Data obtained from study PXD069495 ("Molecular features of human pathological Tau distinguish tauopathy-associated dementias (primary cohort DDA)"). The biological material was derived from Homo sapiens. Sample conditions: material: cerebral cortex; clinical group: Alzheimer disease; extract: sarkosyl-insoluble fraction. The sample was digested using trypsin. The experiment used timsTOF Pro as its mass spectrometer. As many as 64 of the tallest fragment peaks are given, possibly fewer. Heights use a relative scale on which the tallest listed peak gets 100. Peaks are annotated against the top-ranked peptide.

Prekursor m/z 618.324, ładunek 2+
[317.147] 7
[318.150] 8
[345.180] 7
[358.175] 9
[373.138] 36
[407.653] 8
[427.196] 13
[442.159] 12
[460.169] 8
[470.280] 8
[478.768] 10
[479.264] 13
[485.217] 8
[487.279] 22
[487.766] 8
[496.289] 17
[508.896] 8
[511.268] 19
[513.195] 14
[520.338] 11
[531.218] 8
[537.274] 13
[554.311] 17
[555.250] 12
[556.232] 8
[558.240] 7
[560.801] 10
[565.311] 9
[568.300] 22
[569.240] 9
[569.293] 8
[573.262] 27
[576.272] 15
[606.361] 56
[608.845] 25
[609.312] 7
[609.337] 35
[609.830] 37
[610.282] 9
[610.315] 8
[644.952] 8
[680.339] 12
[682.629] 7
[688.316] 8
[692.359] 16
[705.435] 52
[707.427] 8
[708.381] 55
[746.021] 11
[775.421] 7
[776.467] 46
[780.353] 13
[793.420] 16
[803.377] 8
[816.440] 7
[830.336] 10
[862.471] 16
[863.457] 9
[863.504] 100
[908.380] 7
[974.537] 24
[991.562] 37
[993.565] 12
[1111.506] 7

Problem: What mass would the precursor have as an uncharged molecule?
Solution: 1234.633 Da, i.e. (m/z − 1.00728) × 2.

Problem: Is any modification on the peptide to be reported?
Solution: The answer is no.

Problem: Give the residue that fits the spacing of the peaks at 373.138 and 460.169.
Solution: Observed 87.031, residue mass 87.032, matched to serine (S).

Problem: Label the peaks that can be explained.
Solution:
606.361  y5
705.435  y6
776.467  y7
863.504  y8
991.562  y9
496.289  y9(2+)
560.801  y10(2+)
373.138  b3
460.169  b4
974.537  y9-NH3
487.279  y9-H2O(2+)
487.766  y9-NH3(2+)
442.159  b4-H2O
513.195  b5-H2O
830.336  b8-H2O
609.312  precursor-H2O(2+)
318.150  internal VSM
345.180  internal SAVS

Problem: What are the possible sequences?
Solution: DEQSAVSMLKK
Reliability: confident, 99%

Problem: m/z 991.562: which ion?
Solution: m/z 991.562, ion y9, the last 9 residues (QSAVSMLKK), charge 1+.

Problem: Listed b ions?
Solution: b3 and b4.

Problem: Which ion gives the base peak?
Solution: At m/z 863.504: y8, corresponding to the last 8 residues (SAVSMLKK), charge 1+.

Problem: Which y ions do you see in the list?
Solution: y5, y6, y7, y8, y9 and y10.